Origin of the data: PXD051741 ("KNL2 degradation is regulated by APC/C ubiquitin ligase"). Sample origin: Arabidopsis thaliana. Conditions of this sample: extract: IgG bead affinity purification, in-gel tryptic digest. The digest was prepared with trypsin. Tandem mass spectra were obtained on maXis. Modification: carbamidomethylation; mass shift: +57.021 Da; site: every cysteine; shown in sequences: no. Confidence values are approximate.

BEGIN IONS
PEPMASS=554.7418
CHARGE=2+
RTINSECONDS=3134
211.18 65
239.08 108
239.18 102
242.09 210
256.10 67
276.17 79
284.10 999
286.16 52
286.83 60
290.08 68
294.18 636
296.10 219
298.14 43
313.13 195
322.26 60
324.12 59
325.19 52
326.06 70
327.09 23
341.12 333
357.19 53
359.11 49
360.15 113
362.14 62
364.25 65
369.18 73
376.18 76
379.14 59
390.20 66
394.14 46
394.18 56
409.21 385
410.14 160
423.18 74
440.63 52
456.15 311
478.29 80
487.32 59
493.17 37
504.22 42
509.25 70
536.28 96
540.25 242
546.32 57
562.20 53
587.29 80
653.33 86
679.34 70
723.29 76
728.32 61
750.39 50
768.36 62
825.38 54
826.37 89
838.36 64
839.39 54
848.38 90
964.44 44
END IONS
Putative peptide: WN(-17.03)GDIMDFK (favoured, 70%)
Observed mass: 1107.469 Da
What each peak is: 276.17: y2-H2O, 284.10: b2, 294.18: y2, 313.13: a3, 341.12: b3, 409.21: y3, 456.15: b4, 540.25: y4, 653.33: y5, 768.36: y6, 825.38: y7